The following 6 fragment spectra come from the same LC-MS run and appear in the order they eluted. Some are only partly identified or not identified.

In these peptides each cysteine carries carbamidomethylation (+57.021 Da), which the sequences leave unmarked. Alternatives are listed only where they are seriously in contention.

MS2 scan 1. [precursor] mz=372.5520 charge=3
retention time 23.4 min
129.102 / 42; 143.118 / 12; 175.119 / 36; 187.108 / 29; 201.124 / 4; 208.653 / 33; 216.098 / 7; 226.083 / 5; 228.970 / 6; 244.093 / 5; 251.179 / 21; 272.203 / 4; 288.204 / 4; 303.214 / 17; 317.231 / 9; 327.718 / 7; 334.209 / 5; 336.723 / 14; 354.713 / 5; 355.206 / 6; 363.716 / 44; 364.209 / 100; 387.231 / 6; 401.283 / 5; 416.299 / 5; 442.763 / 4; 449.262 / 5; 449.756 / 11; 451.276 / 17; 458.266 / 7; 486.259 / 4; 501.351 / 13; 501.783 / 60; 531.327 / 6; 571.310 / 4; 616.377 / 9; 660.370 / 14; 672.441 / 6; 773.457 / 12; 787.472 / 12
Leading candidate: unassigned
Measured neutral mass: 1114.634 Da

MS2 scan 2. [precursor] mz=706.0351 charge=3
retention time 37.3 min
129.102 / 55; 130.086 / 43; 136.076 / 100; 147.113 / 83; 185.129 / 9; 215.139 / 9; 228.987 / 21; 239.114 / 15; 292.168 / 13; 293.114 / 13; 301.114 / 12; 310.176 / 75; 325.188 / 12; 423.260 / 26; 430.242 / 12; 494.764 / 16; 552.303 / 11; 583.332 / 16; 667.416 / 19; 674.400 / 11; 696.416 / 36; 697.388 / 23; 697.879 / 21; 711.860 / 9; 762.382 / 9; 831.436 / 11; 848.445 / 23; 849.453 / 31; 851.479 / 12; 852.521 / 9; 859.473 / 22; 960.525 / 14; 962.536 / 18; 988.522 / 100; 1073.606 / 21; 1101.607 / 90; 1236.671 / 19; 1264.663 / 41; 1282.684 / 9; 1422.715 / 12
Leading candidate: LTQIHTPDETEAQK(+14.02)YLSK
Match probability: 25%
Could also be: LTQIHTPDETE(+14.02)AQKYLSK (10%)
The peaks do not settle the modification site.
Measured neutral mass: 2115.083 Da
Explained peaks under the best match:
147.11  y(1)
1422.72  y(12)
711.86  y(12)²⁺
762.38  y(13)²⁺
215.14  b(2)
129.10  y(1)-H2O
130.09  y(1)-NH3
962.54  y(8)-H2O
325.19  b(3)-H2O
136.08  Y immonium

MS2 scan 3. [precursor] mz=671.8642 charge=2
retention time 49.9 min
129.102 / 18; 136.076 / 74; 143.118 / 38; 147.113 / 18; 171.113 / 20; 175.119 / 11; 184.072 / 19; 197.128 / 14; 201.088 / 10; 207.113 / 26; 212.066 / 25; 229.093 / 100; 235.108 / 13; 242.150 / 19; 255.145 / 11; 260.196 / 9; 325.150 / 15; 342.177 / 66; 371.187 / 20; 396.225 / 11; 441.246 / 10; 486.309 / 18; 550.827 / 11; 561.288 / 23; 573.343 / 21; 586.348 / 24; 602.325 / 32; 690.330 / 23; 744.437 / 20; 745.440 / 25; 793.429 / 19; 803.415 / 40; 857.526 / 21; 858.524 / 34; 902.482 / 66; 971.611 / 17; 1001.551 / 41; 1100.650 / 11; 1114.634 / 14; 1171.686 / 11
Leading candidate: NNLVVVE(+14.02)GDELK
Match probability: 35%
Measured neutral mass: 1341.714 Da
Explained peaks:
147.11  y(1)
260.20  y(2)
561.29  y(5)
803.42  y(7)
902.48  y(8)
1001.55  y(9)
1114.63  y(10)
229.09  b(2)
342.18  b(3)
441.25  b(4)
129.10  y(1)-H2O
212.07  b(2)-NH3
325.15  b(3)-NH3
201.09  internal E(+14.02)G

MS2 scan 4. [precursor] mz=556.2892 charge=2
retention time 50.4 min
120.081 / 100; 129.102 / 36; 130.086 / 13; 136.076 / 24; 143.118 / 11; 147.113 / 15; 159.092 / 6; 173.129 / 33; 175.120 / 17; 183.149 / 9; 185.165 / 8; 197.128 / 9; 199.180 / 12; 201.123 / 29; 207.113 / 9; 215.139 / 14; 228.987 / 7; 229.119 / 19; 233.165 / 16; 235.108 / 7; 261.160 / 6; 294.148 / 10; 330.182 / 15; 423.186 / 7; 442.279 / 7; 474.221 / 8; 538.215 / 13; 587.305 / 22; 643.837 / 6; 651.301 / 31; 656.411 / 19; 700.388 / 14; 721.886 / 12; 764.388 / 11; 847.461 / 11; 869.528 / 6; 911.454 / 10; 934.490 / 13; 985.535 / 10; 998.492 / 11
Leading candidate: unidentified
Measured neutral mass: 1110.564 Da

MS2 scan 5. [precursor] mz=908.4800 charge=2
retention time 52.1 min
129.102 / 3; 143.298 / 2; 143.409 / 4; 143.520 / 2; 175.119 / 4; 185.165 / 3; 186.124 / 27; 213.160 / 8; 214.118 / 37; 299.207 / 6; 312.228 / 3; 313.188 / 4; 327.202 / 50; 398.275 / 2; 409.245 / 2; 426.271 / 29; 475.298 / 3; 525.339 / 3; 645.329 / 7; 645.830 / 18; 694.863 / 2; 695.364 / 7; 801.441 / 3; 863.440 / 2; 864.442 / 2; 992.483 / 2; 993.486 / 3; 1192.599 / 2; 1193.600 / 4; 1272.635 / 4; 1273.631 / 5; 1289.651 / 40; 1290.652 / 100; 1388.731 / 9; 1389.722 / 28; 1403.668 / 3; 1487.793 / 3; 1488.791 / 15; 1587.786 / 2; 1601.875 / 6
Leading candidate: KVALSDEVNLEELAER picked at isotope +1
Match probability: 55%
Measured neutral mass: 1814.945 Da (M+1 peak)
Explained peaks:
175.12  y(1)
1403.67  y(12)
1587.79  y(14)
299.21  b(3)

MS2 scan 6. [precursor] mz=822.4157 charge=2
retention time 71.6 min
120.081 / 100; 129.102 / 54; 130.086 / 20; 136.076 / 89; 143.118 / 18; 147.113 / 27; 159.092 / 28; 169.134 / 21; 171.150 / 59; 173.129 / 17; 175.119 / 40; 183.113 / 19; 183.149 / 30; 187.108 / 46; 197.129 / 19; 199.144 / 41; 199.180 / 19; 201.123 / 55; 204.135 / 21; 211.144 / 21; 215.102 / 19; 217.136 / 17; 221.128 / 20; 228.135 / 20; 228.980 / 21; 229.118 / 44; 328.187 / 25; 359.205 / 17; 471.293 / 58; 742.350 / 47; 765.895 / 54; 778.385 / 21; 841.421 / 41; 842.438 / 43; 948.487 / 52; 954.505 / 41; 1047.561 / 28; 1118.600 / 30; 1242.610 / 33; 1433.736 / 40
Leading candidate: DVGGFNVIVGFNGYGK picked at isotope +1
Match probability: 90%
Calculated mass: 1641.8151 Da | Measured neutral mass: 1642.817 Da (M+1 peak)
Explained peaks:
147.11  y(1)
204.14  y(2)
742.35  y(7)
841.42  y(8)
954.51  y(9)
215.10  b(2)
129.10  y(1)-H2O
130.09  y(1)-NH3
187.11  a(2)
120.08  F immonium
136.08  Y immonium

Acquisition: Conditions of this sample: organism: Metallosphaera javensis; material: whole cells; treatment: none (host monoculture). Proteins were subjected to digestion with trypsin. Tandem mass spectra were obtained on Orbitrap Exploris 480 by means of HCD fragmentation.